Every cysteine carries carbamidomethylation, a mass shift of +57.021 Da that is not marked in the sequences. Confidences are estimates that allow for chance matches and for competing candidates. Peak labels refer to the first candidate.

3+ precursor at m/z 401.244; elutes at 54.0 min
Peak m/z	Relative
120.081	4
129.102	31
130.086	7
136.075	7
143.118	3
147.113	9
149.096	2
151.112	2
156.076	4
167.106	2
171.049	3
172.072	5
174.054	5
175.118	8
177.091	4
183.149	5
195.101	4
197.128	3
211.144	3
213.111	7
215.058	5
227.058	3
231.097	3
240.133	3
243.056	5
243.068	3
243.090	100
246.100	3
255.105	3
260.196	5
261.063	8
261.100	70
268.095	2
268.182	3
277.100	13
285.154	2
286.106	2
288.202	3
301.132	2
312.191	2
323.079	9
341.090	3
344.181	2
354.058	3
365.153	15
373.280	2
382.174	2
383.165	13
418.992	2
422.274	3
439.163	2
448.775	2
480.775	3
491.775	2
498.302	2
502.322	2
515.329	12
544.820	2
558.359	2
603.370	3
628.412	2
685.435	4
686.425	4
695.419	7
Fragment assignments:
y1-H2O: 129.10
y1: 147.11
y1-NH3: 130.09
y2: 260.20
y5: 603.37
y8^2: 480.78
y9^2: 544.82
y3: 373.28
y4: 502.32
y8-CH4SO^2: 448.78
Top hit: LKPLM[Oxidation]TELLK (probable)
PTMs: oxidation on M5
Formula: C55H100N12O15S
Calculated mass: 1200.7152 Da
Backbone bonds with an ion: 7 of 9
Observed mass: 1200.710 Da
Specificity: one end was not made by the enzyme
Order not fixed by the main ion series: P3-M5

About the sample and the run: Sample from Homo sapiens. Kinome profiling of an immortalized human Schwann cell line (02.3 2lambda) comparing a control line with three NF2 knockout clones generated by CRISPR-Cas9, to find kinases altered by NF2 loss in schwannoma models. Kinases were enriched by multiplexed inhibitor beads and measured by LC-MS/MS. Sample details: strain: hTERT ipn02.3 2lambda Schwann cell line; material: cultured Schwann cells; genotype: NF2 knockout; clone: NF2 knockout clone 3; medium: DMEM with 10% fetal bovine serum; extract: multiplexed kinase inhibitor bead (MIB) enrichment. Enzymatic digestion was performed using trypsin. Note that the data were acquired on Q Exactive HF with HCD fragmentation.